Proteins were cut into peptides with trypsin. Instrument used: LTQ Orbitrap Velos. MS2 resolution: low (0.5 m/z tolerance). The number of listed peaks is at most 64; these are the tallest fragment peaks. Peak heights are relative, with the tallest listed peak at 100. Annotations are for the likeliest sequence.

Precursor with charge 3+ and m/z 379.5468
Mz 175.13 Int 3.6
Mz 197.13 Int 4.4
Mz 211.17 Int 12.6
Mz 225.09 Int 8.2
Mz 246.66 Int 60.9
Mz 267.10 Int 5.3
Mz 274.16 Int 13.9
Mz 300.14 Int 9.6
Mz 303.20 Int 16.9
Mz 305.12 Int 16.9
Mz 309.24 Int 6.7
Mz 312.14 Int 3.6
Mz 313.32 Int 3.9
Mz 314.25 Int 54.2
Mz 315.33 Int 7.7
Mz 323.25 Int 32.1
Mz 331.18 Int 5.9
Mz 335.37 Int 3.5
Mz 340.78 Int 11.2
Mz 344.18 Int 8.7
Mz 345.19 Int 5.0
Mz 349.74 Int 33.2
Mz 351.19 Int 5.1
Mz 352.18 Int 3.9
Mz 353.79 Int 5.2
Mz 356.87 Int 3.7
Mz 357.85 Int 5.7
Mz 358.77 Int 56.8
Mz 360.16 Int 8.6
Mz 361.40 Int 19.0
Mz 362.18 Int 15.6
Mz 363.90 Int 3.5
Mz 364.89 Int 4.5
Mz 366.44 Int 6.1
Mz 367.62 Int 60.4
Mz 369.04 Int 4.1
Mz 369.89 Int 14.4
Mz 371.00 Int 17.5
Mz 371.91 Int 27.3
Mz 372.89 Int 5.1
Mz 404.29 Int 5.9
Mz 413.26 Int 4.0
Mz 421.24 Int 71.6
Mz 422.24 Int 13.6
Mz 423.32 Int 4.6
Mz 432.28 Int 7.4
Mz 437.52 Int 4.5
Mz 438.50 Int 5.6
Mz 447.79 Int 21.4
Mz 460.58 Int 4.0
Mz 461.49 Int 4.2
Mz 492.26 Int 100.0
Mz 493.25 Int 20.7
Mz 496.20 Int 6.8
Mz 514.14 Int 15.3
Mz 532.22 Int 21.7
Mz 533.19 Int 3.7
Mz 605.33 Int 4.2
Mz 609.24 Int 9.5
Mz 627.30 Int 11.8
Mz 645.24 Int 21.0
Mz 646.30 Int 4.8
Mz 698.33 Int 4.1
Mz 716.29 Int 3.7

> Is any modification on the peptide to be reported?
No, there is none to report.

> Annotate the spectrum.
y1 175.13, y3++ 211.17, b2-H2O 225.09, y4++ 246.66, y2 274.16, y5++ 303.20, b3-H2O 312.14, b6-H2O++ 314.25, b6++ 323.25, b7-H2O++ 349.74, y6++ 353.79, b7++ 358.77, y3 421.24, y3 isotope 422.24, y8++ 447.79, y4 492.26, y4 isotope 493.25, b5 532.22, b5 isotope 533.19, y5 605.33, b6-H2O 627.30, b6 645.24, b6 isotope 646.30, b7-H2O 698.33, b7 716.29

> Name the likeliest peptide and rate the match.
EISTTIAFVR - 0.99

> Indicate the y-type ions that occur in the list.
y1, y2, y3, y4, y5, y6 and y8.

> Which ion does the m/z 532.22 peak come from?
Ion: b5. m/z: 532.22. Corresponds to the first 5 residues (EISTT), charge 1+.

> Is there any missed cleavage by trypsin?
No missed cleavages.